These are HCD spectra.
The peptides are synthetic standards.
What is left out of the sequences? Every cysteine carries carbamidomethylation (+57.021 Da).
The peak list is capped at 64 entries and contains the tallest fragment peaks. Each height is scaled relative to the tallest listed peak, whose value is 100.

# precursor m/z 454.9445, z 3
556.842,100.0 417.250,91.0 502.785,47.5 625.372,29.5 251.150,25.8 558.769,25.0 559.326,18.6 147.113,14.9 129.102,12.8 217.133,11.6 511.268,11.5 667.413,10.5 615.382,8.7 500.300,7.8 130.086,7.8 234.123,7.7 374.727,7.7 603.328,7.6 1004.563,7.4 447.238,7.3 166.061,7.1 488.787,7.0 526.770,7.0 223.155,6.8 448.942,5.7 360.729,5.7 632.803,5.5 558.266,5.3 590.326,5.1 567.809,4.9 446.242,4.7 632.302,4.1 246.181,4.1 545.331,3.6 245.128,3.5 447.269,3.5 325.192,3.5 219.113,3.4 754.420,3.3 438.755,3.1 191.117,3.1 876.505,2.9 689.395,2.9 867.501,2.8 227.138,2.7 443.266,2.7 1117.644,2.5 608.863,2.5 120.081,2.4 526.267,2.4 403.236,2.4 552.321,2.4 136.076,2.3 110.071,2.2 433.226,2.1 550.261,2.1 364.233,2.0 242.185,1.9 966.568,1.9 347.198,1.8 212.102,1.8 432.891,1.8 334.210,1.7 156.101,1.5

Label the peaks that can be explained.
y1 = 147.113 | y2 = 246.181 | y6 = 615.382 | y9++ = 500.300 | y10++ = 556.842 | y11++ = 625.372 | y11+++ = 417.250 | b2 = 251.150 | b3 = 364.233 | b5++ = 325.192 | b6++ = 374.727 | b7++ = 403.236 | b8 = 876.505 | b8++ = 438.755 | b9 = 1004.563 | b9++ = 502.785 | b10 = 1117.644 | b10++ = 559.326 | b11++ = 608.863 | y1-H2O = 129.102 | y1-NH3 = 130.086 | a2 = 223.155 | precursor-H2O+++ = 448.942 | immonium H = 110.071

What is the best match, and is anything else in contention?
LHIREVGAQLVK [almost certain, 99%]